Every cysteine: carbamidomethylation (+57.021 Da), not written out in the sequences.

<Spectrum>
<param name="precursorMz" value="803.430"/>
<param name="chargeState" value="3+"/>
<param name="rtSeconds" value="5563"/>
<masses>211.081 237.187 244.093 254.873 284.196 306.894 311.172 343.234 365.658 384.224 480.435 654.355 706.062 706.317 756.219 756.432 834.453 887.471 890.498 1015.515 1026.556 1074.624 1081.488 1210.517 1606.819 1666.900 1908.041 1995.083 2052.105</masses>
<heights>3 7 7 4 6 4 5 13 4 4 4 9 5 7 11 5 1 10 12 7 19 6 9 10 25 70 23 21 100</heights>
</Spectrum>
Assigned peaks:
y(6) 654.355
y(7)^2+ 384.224
y(16) 1666.900
y(17)^2+ 890.498
y(18) 1908.041
y(19) 1995.083
y(20) 2052.105
y(20)^2+ 1026.556
b(3) 244.093
Shortlist: {"ADGIGSQLPAARGNIGYIGPVPER": "probable, 90%"}
Mods: none; Formula: C105H170N32O33; Theoretical neutral mass: 2407.2608 Da; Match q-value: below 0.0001; Measured neutral mass: 2407.268 Da

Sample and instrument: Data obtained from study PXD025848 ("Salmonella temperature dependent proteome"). Source organism: Salmonella enterica subsp. enterica serovar Typhimurium str. 14028S. Late-log cells lysed in 9.3 M urea; DTT reduction, iodoacetamide alkylation, LysC/trypsin digestion; nano-LC on PepMap C18 (50 cm, 180 min gradient) with Q Exactive Plus, data-dependent MS/MS, label-free quantification. Sample conditions: strain: 14028s (NCTC 12023); genotype: wild type; material: whole cell lysate; treatment: growth temperature 20 °C; medium: LB medium. The proteins underwent trypsin digestion.